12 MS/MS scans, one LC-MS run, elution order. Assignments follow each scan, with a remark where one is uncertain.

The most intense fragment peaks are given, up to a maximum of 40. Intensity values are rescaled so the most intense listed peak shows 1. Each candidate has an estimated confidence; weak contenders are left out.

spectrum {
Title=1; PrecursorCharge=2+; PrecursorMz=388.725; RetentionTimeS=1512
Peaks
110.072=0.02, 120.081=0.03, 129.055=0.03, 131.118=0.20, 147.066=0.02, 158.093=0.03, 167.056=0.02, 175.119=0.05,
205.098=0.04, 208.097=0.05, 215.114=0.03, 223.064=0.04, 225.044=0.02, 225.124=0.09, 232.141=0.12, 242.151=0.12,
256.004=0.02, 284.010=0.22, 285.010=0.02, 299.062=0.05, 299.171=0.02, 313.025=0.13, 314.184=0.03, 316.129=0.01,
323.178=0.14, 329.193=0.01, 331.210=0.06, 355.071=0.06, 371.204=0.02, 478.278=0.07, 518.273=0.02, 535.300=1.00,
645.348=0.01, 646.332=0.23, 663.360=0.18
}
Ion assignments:
120.081,Imm-F
158.093,y1-NH3
175.119,y1
205.098,internal GF
215.114,y2-NH3
225.124,b2-NH3
232.141,y2
242.151,b2
299.171,b3
314.184,y3-NH3
331.210,y3
478.278,y4
518.273,y5-NH3
535.300,y5
646.332,y6-NH3
663.360,y6
Likeliest peptide: LQGFVGR
Estimated confidence: 0.99
Formula: C35H57N11O9 | Calculated mass: 775.4341 Da | Order not fixed by the main ion series: none

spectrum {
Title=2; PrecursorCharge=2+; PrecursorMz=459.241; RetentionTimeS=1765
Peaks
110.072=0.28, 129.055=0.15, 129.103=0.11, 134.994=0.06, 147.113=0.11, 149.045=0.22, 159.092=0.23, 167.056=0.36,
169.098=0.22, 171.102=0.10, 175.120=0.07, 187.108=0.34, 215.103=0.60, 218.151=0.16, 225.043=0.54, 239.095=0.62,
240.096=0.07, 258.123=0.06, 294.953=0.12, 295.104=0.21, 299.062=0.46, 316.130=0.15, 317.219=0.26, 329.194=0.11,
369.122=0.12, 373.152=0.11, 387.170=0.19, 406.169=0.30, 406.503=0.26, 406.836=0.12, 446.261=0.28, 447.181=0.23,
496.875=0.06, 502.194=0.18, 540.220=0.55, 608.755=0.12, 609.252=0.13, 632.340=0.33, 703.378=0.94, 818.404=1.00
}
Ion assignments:
129.103,y1-H2O
147.113,y1
159.092,Imm-W
187.108,a2
215.103,b2
218.151,y2
258.123,internal AW
316.130,internal WE
317.219,y3
373.152,internal DAW
387.170,internal AWE
446.261,y4
502.194,internal DAWE
632.340,y5
703.378,y6
818.404,y7
Likeliest peptide: VDAWEVAK
Estimated confidence: 0.99
Formula: C42H64N10O13 | Calculated mass: 916.4654 Da | Order not fixed by the main ion series: none

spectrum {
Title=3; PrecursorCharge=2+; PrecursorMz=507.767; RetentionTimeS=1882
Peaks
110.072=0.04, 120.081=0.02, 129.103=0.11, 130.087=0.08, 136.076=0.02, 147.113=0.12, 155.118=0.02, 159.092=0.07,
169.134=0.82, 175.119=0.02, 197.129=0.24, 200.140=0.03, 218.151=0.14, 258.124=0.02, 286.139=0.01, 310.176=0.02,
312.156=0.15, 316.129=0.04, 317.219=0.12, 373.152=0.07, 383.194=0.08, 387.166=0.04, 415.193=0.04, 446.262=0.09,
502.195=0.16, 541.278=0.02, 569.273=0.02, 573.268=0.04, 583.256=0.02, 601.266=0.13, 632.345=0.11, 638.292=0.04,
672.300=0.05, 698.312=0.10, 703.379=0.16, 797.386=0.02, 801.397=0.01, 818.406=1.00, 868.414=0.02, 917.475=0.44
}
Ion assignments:
129.103,y1-H2O
130.087,y1-NH3
147.113,y1
159.092,Imm-W
169.134,a2
197.129,b2
200.140,y2-H2O
218.151,y2
258.124,internal AW
286.139,internal VDA
312.156,b3
316.129,internal WE
317.219,y3
373.152,internal DAW
383.194,b4
387.166,internal AWE
446.262,y4
502.195,internal DAWE
541.278,a5
569.273,b5
632.345,y5
698.312,b6
703.379,y6
797.386,b7
818.406,y7
917.475,y8
Likeliest peptide: PVDAWEVAK
Estimated confidence: 0.99
Formula: C47H71N11O14 | Calculated mass: 1013.5182 Da | Order not fixed by the main ion series: none

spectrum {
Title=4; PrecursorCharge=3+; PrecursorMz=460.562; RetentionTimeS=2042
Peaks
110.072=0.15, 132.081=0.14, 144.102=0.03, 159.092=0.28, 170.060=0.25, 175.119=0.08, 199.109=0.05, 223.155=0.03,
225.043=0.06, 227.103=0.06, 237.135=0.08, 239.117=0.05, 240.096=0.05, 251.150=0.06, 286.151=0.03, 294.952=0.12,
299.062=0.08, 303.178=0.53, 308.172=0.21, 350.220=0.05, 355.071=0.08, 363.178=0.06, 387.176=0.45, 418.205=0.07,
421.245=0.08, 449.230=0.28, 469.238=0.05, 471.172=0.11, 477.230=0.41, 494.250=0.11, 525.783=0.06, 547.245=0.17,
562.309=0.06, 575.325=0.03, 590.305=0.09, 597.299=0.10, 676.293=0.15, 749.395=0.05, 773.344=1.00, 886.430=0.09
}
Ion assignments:
110.072,Imm-H
159.092,Imm-W
175.119,y1
199.109,internal PE-CO
223.155,internal HI-CO
227.103,internal PE
237.135,internal VH
251.150,internal HI
286.151,y2-NH3
303.178,y2
308.172,internal AVH
350.220,internal VHI
387.176,y6++
418.205,y3
471.172,internal PEED
494.250,b4
547.245,y4
597.299,y10++
676.293,y5
773.344,y6
886.430,y7
Likeliest peptide: WAVHIPEEDQR
Estimated confidence: 0.99
Formula: C61H90N18O19 | Calculated mass: 1378.6630 Da | Order not fixed by the main ion series: A2-H4

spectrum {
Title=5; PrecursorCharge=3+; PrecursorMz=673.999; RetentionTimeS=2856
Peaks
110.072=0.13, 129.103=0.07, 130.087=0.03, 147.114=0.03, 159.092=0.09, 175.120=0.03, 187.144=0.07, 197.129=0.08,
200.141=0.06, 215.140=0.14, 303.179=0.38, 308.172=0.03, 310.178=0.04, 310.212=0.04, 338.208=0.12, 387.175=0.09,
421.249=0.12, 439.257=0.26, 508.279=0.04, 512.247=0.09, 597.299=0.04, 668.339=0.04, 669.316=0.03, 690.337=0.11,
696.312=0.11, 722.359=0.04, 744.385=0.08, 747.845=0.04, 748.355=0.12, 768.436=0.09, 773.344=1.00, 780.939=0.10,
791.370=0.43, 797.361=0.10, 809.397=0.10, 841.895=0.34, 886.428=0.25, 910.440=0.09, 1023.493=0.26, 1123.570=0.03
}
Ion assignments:
110.072,Imm-H
159.092,Imm-W
175.120,y1
187.144,internal LT-CO
197.129,a2
215.140,internal LT
303.179,y2
308.172,internal AVH
310.212,a3
338.208,b3
387.175,y6++
421.249,b4-H2O
439.257,b4
508.279,b5-H2O
512.247,y8++
597.299,y10++
690.337,y11++
747.845,y12++
773.344,y6
791.370,y13++
841.895,y14++
886.428,y7
1023.493,y8
Likeliest peptide: (pyro)-QLLTSDWAVHIPEEDQR
Estimated confidence: 0.99
Formula: C89H134N24O30 | Calculated mass: 2018.9698 Da | Order not fixed by the main ion series: Q1-L3, A8-V9, P12-D15

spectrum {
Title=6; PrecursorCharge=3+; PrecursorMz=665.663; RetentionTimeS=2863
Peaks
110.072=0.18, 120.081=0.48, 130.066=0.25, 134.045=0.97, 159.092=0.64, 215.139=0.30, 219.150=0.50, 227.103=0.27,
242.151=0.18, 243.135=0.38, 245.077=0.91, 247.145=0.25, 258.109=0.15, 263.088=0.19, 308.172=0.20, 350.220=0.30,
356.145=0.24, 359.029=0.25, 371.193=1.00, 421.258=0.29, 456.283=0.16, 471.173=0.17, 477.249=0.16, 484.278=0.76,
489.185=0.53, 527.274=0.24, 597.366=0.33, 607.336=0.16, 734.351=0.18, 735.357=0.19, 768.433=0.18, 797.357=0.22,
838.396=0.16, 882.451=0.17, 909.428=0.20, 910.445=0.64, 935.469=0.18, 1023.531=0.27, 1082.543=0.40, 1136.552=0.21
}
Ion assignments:
110.072,Imm-H
134.045,y1
159.092,Imm-W
215.139,a2
227.103,internal PE
242.151,internal QL
243.135,b2
245.077,y2-H2O
258.109,internal EQ
263.088,y2
308.172,internal AVH
350.220,internal VHI
356.145,internal PEE
371.193,b3
421.258,internal AVHI
456.283,a4
471.173,y4-H2O
477.249,internal HIPE
484.278,b4
489.185,y4
597.366,b5
838.396,y7
882.451,b8-H2O
909.428,y8
Likeliest peptide: IEQLLTSDWAVHIPEED
Estimated confidence: 0.99
Formula: C89H135N21O31 | Calculated mass: 1993.9633 Da | Order not fixed by the main ion series: I1-E2, T6-W9, V11-I13, P14-E15

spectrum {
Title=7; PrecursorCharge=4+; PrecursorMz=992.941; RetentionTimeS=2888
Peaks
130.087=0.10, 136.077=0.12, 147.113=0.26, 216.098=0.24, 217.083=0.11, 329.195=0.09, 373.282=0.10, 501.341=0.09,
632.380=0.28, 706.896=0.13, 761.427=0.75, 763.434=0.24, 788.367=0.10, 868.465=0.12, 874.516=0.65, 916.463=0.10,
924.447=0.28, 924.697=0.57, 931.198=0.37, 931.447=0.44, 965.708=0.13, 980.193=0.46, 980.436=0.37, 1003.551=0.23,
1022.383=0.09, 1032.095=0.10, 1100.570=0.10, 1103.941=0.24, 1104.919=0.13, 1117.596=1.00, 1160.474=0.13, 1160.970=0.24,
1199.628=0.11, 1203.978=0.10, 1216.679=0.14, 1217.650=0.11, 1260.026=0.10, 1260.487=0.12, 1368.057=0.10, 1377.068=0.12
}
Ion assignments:
130.087,y1-NH3
136.077,Imm-Y
147.113,y1
216.098,internal SQ
217.083,internal SE
373.282,y3
501.341,y4
632.380,y5
761.427,y6
874.516,y7
1003.551,y8
1100.570,y9-NH3
1104.919,b18++
1117.596,y9
1199.628,y10-NH3
1216.679,y10
1260.487,b21-H2O++
1368.057,b23-H2O++
Likeliest peptide: HIPEEDQ(deam)RDGC(cam)EC(cam)EMGTYLSESQVNEIEMQLLK
Estimated confidence: 0.45
Other candidates: HIPEEDQRDGC(cam)EC(cam)EMGTYLSESQ(deam)VNEIEMQLLK - 0.25; HIPEEDQRDGC(cam)EC(cam)EMGTYLSESQVNEIEMQLLK at M+1 - 0.20

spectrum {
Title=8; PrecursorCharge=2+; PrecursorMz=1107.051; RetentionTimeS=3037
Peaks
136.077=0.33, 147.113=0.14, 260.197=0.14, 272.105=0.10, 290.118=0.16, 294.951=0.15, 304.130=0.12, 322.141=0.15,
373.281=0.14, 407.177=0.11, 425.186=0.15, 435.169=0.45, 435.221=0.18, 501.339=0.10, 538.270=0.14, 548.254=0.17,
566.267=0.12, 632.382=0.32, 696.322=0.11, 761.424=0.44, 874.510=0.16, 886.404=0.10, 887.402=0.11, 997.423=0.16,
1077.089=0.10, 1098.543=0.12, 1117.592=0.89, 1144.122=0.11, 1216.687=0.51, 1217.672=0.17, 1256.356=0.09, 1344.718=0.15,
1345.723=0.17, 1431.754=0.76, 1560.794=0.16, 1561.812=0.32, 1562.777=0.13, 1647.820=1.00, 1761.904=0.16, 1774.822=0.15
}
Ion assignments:
136.077,Imm-Y
147.113,y1
260.197,y2
272.105,b3-H2O
290.118,b3
304.130,internal GTY-H2O
322.141,internal GTY
373.281,y3
435.169,b4-H2O
435.221,internal GTYL
501.339,y4
538.270,a5
548.254,b5-H2O
566.267,b5
632.382,y5
761.424,y6
874.510,y7
997.423,b9
1098.543,precursor-NH3++
1117.592,y9
1344.718,y11
1345.723,y11 iso1
1431.754,y12
1560.794,y13
1647.820,y14
Likeliest peptide: MGTYLSESQVNEIEMQLLK
Estimated confidence: 0.99
Formula: C95H157N23O33S2 | Calculated mass: 2212.0756 Da | Order not fixed by the main ion series: M1-T3, Y4-L5, N11-E12

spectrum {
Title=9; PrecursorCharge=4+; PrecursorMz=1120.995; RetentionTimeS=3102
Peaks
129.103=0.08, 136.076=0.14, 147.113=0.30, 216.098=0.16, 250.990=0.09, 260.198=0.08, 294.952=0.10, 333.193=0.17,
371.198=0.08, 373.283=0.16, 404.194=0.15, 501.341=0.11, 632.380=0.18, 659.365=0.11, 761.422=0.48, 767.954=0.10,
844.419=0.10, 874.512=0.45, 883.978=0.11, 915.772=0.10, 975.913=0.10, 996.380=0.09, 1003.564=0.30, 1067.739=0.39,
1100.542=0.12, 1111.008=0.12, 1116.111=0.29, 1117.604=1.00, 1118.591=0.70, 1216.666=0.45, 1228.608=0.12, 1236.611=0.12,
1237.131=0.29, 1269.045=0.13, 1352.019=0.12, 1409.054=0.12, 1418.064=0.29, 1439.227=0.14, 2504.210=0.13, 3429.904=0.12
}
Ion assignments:
129.103,y1-H2O
136.076,Imm-Y
147.113,y1
216.098,internal SQ
260.198,y2
373.283,y3
501.341,y4
632.380,y5
761.422,y6
874.512,y7
1003.564,y8
1117.604,y9
1216.666,y10
1352.019,b22-H2O++
1409.054,b23-NH3++
Likeliest peptide: (ac)-DWAVHIPEEDQRDGC(cam)EC(cam)EMGTYLSESQVNEIEMQLLK
Estimated confidence: 0.90
Formula: C188H290N50O69S4 | Calculated mass: 4479.9604 Da | Order not fixed by the main ion series: D1-Q27

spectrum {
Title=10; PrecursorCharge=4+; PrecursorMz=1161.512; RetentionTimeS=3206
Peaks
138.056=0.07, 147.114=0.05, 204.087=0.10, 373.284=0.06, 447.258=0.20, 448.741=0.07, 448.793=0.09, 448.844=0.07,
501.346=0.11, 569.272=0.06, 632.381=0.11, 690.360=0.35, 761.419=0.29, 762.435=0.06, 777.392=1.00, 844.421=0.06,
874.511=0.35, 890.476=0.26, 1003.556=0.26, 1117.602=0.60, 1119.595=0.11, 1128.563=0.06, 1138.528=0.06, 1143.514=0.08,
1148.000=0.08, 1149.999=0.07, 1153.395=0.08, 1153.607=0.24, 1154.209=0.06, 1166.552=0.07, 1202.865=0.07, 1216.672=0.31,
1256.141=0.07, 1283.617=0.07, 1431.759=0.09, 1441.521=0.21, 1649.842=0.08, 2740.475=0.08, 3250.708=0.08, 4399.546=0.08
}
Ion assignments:
147.114,y1
373.284,y3
501.346,y4
632.381,y5
761.419,y6
874.511,y7
1003.556,y8
1117.602,y9
1216.672,y10
1431.759,y12
Likeliest peptide: TSDWAVHIPEEDQRDGC(cam)EC(cam)EM(ox)GTYLSESQVNEIEMQLLK
Estimated confidence: 0.90
Formula: C193H300N52O73S4 | Calculated mass: 4642.0244 Da | Order not fixed by the main ion series: T1-E27, S28-Q29

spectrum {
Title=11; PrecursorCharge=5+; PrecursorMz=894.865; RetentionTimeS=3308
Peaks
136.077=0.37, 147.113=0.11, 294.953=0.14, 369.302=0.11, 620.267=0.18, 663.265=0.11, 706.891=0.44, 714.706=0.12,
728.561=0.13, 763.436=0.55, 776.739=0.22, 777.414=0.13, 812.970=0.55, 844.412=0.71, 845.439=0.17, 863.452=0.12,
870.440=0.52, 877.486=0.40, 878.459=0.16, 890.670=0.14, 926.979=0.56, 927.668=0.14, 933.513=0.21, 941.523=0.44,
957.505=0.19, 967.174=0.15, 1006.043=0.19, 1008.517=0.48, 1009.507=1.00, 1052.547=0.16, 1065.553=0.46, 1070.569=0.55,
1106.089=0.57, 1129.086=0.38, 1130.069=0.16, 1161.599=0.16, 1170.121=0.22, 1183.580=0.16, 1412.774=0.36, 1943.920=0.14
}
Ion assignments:
136.077,Imm-Y
147.113,y1
706.891,y12++
763.436,y13++
812.970,y14++
863.452,b14-NH3++
877.486,y15++
941.523,y16++
1006.043,y17++
1052.547,b26+++
1070.569,y18++
1106.089,y19++
1161.599,y20-NH3++
1170.121,y20++
1412.774,y12
Likeliest peptide: NEIEM(ox)QLLKEKLQEIYLQAEEQEVLPEELSNRLEVVK
Estimated confidence: 0.90
Formula: C196H325N49O67S | Calculated mass: 4469.3251 Da | Order not fixed by the main ion series: N1-L17, E27-V36

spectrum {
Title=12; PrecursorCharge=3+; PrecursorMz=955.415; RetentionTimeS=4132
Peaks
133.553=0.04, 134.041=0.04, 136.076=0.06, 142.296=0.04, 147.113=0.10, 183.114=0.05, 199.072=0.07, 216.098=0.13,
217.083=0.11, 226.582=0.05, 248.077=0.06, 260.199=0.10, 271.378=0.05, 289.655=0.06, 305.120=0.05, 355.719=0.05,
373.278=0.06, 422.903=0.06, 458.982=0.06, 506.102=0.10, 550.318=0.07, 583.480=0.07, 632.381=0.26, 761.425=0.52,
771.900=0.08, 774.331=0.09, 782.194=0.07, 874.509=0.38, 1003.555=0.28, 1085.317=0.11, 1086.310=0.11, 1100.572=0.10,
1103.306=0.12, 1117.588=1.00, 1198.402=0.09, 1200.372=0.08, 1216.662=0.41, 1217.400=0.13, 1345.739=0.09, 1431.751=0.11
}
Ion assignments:
136.076,Imm-Y
147.113,y1
199.072,internal SE-H2O
216.098,internal SQ
217.083,internal SE
260.199,y2
373.278,y3
632.381,y5
761.425,y6
771.900,y13-H2O++
874.509,y7
1003.555,y8
1100.572,y9-NH3
1117.588,y9
1216.662,y10
1431.751,y12
Likeliest peptide: GC(cam)EC(cam)EM(ox)GTYLSESQVNEIEMQLLK
Estimated confidence: 0.90
Formula: C117H190N30O45S4 | Calculated mass: 2863.2384 Da | Order not fixed by the main ion series: G1-E12, S13-Q14, M20-Q21

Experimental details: Organism(s): Homo sapiens. The method of fragmentation was HCD.